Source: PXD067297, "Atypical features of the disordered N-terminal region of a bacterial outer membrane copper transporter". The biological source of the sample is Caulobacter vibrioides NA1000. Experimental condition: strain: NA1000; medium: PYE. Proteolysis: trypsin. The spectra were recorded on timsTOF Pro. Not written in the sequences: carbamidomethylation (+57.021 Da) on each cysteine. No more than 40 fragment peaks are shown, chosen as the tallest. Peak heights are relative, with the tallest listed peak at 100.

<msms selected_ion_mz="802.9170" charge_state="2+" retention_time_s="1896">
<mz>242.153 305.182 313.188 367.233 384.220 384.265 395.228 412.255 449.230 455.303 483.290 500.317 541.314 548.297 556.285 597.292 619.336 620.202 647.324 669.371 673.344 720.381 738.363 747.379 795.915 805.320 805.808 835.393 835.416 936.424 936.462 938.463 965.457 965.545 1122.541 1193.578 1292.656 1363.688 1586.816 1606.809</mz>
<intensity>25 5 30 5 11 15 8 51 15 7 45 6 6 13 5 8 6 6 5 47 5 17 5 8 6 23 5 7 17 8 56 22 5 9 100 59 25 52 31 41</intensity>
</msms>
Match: IQAVAWTDTAVGSASK, 99%
Modifications: none; Error: -0.7 ppm; Backbone bonds with an ion: 11 of 15; Source protein: Alpha2 macroglobulin domain-containing extracellular protein (CCNA_03686, A0A0H3CDR9); Protein positions: 1040-1055; Order not fixed by the main ion series: I1-Q2, G12-S13, A14-K16
Peak assignments: 305.182 y3; 449.230 y5; 548.297 y6; 619.336 y7; 720.381 y8; 835.416 y9; 936.462 y10; 1122.541 y11; 1193.578 y12; 597.292 y12(2+); 1292.656 y13; 1363.688 y14; 242.153 b2; 313.188 b3; 412.255 b4; 483.290 b5; 669.371 b6; 673.344 y14-H2O(2+); 395.228 b4-NH3